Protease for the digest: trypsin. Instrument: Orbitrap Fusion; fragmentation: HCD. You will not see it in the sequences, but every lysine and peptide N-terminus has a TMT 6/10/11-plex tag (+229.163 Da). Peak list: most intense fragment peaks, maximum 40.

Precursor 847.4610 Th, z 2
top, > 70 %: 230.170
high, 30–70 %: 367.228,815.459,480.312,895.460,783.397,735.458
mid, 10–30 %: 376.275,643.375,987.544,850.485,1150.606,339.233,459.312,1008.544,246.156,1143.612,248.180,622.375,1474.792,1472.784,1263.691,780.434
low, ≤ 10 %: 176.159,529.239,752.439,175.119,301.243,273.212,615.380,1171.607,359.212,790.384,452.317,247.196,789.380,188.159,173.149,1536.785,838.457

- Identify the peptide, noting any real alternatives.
  HLYHDLYM[+15.9949]K (0.99)

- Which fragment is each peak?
  230.17,tag ion
339.23,a1
367.23,b1
376.28,y1
452.32,a2
459.31,y2-CH4SO
480.31,b2
529.24,internal-LYHD
615.38,a3
622.38,y3-CH4SO
643.38,b3
735.46,y4-CH4SO
752.44,a4
780.43,b4
815.46,parent-CH4SO++
838.46,parent-H2O++
850.49,y5-CH4SO
895.46,b5
987.54,y6-CH4SO
1008.54,b6
1143.61,a7
1150.61,y7-CH4SO
1171.61,b7
1263.69,y8-CH4SO

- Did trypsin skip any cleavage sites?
  No site was missed.

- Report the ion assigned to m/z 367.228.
  The ion b1 accounts for m/z 367.228: the first residue (H), charge 1+.